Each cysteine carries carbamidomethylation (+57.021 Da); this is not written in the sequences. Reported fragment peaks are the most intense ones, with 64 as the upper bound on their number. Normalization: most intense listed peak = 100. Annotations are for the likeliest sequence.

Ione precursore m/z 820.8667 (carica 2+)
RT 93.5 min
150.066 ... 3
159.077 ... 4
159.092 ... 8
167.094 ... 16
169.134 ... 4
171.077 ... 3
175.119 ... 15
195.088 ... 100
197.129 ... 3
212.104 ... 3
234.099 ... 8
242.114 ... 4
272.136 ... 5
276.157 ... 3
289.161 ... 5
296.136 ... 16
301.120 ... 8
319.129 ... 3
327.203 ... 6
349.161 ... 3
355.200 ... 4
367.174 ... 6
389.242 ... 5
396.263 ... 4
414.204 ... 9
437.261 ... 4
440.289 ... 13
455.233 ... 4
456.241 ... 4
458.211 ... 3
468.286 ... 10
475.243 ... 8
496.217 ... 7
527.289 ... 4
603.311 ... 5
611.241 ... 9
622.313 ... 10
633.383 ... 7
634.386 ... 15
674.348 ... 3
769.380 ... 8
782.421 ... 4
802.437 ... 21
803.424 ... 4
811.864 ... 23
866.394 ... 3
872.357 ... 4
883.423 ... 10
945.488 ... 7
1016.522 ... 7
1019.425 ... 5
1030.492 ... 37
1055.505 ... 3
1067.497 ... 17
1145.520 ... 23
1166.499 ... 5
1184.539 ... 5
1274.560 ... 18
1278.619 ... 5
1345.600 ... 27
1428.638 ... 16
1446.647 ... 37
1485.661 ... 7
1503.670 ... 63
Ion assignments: 195.088 b2+ | 1503.670 y12+ | 1030.492 y7+ | 1446.647 y11+ | 1345.600 y10+ | 1145.520 y8+ | 811.864 precursor-H2O++ | 1274.560 y9+ | 167.094 a2+ | 1428.638 y11-H2O+ | 296.136 b3+ | 175.119 y1+ | 883.423 y6+ | 622.313 y4+ | 611.241 b6+ | 769.380 y5+ | 475.243 y3+ | 159.092 imm. W | 496.217 b5+ | 1485.661 y12-H2O+ | 367.174 b4+ | 289.161 y2+ | 1166.499 b10+ | 1019.425 b9+ | 272.136 y2-NH3+ | 872.357 b8+ | 159.077 GT internal | 866.394 y6-NH3+ | 349.161 b4-H2O+
Rank 1: HGTAEDFNFFWNR, 99%
Modified residues: none
Chemical formula: C76H97N21O21
Calculated mass: 1639.7168 Da
Bond coverage: 12 of 12

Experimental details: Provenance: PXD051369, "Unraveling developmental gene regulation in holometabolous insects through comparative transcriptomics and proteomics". In terms of species, the sample is from Bombyx mori. Recorded for this sample: material: whole animal; time: pupa, day 3 post-pupation; stage: pupa. Peptides were generated by digestion with trypsin. The spectra come from Orbitrap Exploris 480, and fragmentation was by HCD.